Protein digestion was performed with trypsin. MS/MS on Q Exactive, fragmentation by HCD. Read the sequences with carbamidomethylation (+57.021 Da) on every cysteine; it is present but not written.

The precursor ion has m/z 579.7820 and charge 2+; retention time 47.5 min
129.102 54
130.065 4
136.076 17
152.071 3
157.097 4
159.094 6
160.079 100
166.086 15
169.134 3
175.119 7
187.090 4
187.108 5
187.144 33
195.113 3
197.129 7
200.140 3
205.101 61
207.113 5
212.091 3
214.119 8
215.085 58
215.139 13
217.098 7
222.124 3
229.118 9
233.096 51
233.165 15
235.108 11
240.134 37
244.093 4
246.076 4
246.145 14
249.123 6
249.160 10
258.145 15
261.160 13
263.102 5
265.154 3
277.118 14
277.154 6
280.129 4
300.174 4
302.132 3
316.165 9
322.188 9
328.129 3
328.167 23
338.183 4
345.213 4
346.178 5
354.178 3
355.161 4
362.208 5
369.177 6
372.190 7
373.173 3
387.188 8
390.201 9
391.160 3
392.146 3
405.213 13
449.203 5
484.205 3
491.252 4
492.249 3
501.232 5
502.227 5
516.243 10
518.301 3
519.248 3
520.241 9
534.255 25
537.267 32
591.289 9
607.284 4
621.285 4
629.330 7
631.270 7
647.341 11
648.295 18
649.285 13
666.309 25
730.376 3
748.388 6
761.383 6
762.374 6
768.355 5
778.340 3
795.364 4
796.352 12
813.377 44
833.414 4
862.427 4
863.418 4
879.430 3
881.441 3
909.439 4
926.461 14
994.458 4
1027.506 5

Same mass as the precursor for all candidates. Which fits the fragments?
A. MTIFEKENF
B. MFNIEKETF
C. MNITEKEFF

Candidate A.

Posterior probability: 0.99
Peaks accounted for: 166.086 -> y(1) | 205.101 -> a(2) | 215.085 -> b(2)-18 | 233.096 -> b(2) | 263.102 -> y(2)-17 | 280.129 -> y(2) | 328.167 -> b(3)-18 | 346.178 -> b(3) | 354.178 -> KEN-18 internal | 362.208 -> TIF internal | 369.177 -> EKE-18 internal | 372.190 -> KEN internal | 387.188 -> EKE internal | 390.201 -> IFE internal | 391.160 -> y(3)-18 | 392.146 -> y(3)-17 | 405.213 -> FEK internal | 491.252 -> TIFE internal | 501.232 -> EKEN internal | 518.301 -> IFEK internal | 520.241 -> y(4)-17 | 534.255 -> FEKE internal | 537.267 -> y(4) | 648.295 -> y(5)-18 | 649.285 -> y(5)-17 | 666.309 -> y(5) | 795.364 -> y(6)-18 | 796.352 -> y(6)-17 | 813.377 -> y(6) | 879.430 -> b(7) | 909.439 -> y(7)-17 | 926.461 -> y(7) | 1027.506 -> y(8)